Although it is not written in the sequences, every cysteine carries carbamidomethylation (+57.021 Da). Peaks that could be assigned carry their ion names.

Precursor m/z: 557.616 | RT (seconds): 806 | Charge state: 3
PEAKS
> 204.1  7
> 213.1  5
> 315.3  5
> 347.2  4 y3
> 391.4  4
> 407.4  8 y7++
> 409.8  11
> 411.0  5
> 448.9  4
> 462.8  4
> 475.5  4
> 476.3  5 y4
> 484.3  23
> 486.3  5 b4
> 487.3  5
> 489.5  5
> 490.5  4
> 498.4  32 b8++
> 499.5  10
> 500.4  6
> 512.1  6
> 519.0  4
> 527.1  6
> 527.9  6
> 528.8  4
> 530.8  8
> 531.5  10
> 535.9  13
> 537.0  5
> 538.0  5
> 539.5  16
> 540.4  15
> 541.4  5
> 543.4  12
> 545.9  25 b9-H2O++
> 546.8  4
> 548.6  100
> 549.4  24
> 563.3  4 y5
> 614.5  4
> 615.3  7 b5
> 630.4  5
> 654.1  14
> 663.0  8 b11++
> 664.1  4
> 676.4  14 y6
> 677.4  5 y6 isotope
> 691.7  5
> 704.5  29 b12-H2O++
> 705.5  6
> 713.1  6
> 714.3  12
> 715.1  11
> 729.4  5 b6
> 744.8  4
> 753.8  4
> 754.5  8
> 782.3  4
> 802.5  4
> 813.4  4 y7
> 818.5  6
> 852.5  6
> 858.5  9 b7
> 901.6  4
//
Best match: RTVEENEHISETVK (99%)
Modified residues: none
Molecular formula: C69H115N21O27
Bond coverage: 8 of 13
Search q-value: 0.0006
Protein: Stress response protein YsnF (ysnF, P94560)
Protein positions: 237-250
Order not shown by the fragments: R1-E4, T12-K14

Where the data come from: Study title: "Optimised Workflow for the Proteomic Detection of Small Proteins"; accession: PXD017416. Taxonomy: Bacillus subtilis subsp. subtilis str. 168. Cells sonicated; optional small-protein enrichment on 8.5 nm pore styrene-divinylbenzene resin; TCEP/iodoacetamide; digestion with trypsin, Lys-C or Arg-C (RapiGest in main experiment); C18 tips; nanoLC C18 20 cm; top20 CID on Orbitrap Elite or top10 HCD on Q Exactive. Sample details: strain: 168 trp+; material: cells (intracellular proteins); extract: Lys-C digest; method: LTQ Orbitrap Elite, CID. Peptides were produced with trypsin as the protease. For these spectra the fragmentation method was CID. Expect fragment mass errors of up to 0.5 m/z.